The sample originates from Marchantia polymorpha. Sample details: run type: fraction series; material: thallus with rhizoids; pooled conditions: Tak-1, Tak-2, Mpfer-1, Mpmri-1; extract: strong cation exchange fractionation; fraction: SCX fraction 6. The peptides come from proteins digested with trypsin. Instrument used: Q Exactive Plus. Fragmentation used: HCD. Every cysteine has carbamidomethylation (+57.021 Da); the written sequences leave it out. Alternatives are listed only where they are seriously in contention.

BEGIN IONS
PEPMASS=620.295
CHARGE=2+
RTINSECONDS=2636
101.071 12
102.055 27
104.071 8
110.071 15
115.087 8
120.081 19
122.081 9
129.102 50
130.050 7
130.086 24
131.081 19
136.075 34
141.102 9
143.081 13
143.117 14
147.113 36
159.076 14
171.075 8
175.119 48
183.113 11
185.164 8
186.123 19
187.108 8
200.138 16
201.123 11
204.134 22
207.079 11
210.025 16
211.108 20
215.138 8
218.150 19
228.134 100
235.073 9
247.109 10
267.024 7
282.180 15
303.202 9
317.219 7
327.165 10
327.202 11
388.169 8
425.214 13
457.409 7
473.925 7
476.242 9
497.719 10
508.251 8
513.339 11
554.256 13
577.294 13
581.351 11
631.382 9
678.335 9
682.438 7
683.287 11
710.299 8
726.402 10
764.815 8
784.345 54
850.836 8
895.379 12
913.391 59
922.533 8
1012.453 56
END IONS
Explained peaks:
ion	m/z
y1	175.119
y3	425.214
y4	554.256
y6	784.345
y7	913.391
y8	1012.453
b2	228.134
b3	327.202
y7-H2O	895.379
b2-NH3	211.108
a2	200.138
imm. E	102.055
imm. Y	136.075
Candidate: LNVETEESYR 99%
Mods: none
Molecular formula: C52H82N14O21
Monoisotopic mass: 1238.5779 Da
Explained intensity: 42%
Backbone bonds with an ion: 6 of 9
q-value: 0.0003
From protein: Uncharacterized protein (AXG93_2145s1670, A0A176VYI5)
Neutral mass: 1238.575 Da